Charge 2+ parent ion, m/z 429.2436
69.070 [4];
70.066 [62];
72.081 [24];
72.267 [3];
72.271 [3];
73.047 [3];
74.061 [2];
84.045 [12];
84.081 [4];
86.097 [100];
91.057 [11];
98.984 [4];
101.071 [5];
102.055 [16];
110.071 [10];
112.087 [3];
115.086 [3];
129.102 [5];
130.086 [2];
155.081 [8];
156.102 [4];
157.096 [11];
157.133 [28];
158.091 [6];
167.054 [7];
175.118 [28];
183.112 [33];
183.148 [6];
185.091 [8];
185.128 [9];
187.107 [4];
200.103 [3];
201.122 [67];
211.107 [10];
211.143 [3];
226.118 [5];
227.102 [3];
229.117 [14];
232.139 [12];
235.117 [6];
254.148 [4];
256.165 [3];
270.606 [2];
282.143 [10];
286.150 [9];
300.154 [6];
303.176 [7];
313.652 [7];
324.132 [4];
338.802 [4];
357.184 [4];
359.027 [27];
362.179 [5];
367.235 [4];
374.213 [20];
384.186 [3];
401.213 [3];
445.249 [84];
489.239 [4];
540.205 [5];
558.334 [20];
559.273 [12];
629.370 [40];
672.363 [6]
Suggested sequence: EVAIAAQR [99%]
PTMs: none | Backbone bonds with an ion: 6 of 7 | Source protein: Putative Outer membrane efflux protein (NITMOv2_4293, A0A0K2GI97) | Protein positions: 245-252 | Observed mass: 856.473 Da
Marked peaks: 72.081 is imm V, 84.045 is imm E-H2O, 86.097 is imm L/I, 101.071 is imm Q, 102.055 is a1, 112.087 is imm R-NH3, 157.133 is internal AI-CO, 158.091 is y1-NH3, 175.118 is y1, 185.128 is internal AI, 200.103 is internal AQ, 201.122 is a2, 211.107 is b2-H2O, 229.117 is b2, 256.165 is internal AIA, 282.143 is b3-H2O, 286.150 is y2-NH3, 300.154 is b3, 303.176 is y2, 357.184 is y3-NH3, 374.213 is y3, 445.249 is y4, 558.334 is y5, 629.370 is y6

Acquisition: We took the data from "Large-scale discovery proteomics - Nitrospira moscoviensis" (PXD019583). Species: Nitrospira moscoviensis. Sample details: run type: fraction series; strain: M-1; genome: NZ_CP011801.1; material: cells; medium: NOB mineral salts medium with nitrite; setting: membrane bioreactor, steady state; extract: soluble protein fraction, high pH reversed-phase fractionated; fraction: high pH fraction 1. Protease for the digest: trypsin. Source instrument: Q Exactive.